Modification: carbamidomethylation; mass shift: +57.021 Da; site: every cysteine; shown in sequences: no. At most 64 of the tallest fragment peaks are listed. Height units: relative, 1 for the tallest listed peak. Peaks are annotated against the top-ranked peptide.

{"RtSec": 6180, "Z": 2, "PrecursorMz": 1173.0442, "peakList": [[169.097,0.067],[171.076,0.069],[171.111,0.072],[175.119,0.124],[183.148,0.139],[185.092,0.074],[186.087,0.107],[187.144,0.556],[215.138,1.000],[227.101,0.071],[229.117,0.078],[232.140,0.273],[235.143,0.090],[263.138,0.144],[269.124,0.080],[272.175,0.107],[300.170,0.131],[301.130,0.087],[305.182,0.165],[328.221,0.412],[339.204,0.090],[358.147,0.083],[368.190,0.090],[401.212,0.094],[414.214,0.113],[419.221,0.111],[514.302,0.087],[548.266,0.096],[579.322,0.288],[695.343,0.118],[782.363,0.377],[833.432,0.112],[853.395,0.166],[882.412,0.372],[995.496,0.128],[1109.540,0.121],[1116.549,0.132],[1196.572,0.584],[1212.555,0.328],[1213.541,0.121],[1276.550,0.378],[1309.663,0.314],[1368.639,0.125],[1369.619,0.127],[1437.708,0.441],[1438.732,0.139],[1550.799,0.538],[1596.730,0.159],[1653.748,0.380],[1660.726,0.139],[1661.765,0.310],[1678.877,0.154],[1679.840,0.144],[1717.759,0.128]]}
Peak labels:
| m/z | ion |
|---|---|
| 305.182 | y3 +GTK |
| 419.221 | y4 +N |
| 548.266 | y5 +E |
| 695.343 | y6 +F |
| 782.363 | y7 +S |
| 853.395 | y8 +A |
| 1276.550 | y11 +FEM(ox) |
| 1660.726 | y15 |
| 1717.759 | y16 +G |
| 215.138 | b2 +TI |
| 328.221 | b3 +I |
| 514.302 | b4 +W |
| 401.212 | y4-18 |
| 1212.555 | y11-64 |
| 1368.639 | y13-64 |
| 1596.730 | y15-64 |
| 1653.748 | y16-64 |
| 187.144 | a2 |
| 269.124 | NGP internal |
| 358.147 | WNG internal |
| 414.214 | IWN internal |
Match: TIIWNGPMGVFEM(ox)ASFENGTK (0.98)
Modifications: oxidation on M13 | Error: -5.5 ppm | Explained intensity: 47% | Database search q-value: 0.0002 | Source protein: Phosphoglycerate kinase (PANT1444_LOCUS7628, A0A7S0HER1) | Position in protein: 346-366 | Stretches of unproven order: T1-I2, P7-V10, F11-M13, G19-K21

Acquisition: Species of origin: Phaeocystis antarctica. The digest was prepared with trypsin. The peptides were measured on Q Exactive.